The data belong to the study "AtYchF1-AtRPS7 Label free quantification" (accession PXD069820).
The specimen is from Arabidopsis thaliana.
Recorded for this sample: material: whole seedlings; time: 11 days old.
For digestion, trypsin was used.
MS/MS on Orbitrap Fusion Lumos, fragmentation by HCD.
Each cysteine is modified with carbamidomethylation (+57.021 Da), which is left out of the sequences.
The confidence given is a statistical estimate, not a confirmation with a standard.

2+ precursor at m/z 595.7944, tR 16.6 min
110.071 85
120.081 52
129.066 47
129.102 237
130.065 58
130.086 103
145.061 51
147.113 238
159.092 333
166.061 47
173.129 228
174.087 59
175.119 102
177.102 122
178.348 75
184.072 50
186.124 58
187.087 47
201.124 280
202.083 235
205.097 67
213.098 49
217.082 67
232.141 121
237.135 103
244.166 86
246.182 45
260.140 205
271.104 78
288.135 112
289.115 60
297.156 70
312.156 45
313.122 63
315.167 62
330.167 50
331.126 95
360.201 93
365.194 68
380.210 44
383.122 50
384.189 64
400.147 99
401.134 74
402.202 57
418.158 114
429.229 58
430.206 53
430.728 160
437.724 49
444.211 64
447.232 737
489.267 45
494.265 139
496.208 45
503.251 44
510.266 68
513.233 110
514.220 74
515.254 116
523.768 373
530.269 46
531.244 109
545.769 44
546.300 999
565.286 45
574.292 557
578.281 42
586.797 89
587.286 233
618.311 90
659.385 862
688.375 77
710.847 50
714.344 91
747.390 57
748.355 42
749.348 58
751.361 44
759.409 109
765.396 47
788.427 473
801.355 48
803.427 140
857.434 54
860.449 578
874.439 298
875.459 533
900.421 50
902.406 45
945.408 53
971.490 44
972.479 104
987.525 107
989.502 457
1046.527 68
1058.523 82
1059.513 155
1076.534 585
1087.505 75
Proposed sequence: [Carbamyl]-TWGGKEENVK
Probability: 0.85
Chemical formula: C51H79N15O18
Calculated mass: 1189.5728 Da
Bond coverage: 7 of 9
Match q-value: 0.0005
Observed mass: 1189.574 Da
Residues whose order the peaks leave open: G4-K5, E7-N8
What each peak is:
- 129.102: y1-H2O
- 130.086: y1-NH3
- 145.061: b1
- 147.113: y1
- 159.092: W immonium
- 246.182: y2
- 365.194: y6-NH3++
- 430.728: y8++
- 489.267: y4
- 515.254: y9-NH3++
- 523.768: y9++
- 587.286: precursor-NH3++
- 618.311: y5
- 803.427: y7
- 860.449: y8
- 945.408: b8
- 1046.527: y9